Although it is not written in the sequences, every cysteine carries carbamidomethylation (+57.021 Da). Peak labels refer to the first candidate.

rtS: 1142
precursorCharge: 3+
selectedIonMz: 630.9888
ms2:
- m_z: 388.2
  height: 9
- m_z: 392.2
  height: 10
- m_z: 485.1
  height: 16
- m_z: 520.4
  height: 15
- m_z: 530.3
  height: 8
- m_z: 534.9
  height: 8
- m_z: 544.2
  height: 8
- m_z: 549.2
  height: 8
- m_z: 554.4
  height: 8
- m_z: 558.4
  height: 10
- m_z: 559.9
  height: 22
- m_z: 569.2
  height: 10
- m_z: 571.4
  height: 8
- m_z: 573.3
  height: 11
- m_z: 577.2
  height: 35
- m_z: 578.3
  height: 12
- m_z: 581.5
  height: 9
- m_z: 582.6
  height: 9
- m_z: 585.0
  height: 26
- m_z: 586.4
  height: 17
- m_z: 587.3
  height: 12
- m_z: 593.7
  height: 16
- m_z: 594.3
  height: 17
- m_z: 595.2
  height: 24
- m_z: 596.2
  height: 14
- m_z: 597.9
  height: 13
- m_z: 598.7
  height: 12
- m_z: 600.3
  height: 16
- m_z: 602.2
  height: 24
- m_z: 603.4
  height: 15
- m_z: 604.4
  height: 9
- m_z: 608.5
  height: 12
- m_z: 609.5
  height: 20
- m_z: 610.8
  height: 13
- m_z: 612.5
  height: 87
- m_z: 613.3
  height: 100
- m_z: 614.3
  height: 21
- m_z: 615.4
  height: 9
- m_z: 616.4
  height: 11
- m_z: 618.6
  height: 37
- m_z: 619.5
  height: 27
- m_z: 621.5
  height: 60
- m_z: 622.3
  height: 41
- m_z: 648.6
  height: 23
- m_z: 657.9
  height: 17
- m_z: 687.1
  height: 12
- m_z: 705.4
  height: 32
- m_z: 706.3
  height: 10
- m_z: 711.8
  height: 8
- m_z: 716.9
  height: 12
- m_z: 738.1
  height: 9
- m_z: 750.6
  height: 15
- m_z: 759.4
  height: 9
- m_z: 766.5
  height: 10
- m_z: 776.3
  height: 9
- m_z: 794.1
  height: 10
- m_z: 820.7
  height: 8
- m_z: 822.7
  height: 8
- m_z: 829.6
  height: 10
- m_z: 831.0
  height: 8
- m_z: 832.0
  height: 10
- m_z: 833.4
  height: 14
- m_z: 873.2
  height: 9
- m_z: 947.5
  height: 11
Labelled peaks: 613.3 = b15-H2O^2, 577.2 = y7, 705.4 = y9, 657.9 = b16^2, 750.6 = b19^2, 520.4 = y6, 833.4 = y11, 578.3 = y7 M+1, 616.4 = b6, 829.6 = b21^2, 794.1 = b20^2, 392.2 = y4, 558.4 = b13^2, 706.3 = y9 M+1, 776.3 = y10, 873.2 = b22^2, 549.2 = b13-H2O^2, 820.7 = b21-H2O^2
Possible peptides: {"TKLDSAGAAAATGAGAGGASASK": 0.99}
Monoisotopic mass: 1889.9443 Da; Precursor mass error: +0.2 ppm; Share of listed intensity explained: 30%; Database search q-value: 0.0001; Protein's organism: Chlamydomonas reinhardtii; Residues the ladder does not order: T1-A6, G7-T12, G15-A16, G18-A19

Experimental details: The sample is from Chlamydomonas reinhardtii. Recorded for this sample: run type: fraction series; material: whole cells; fraction: 50. Proteins were cut into peptides with trypsin. These are CID spectra. MS2 resolution: low (0.5 m/z tolerance).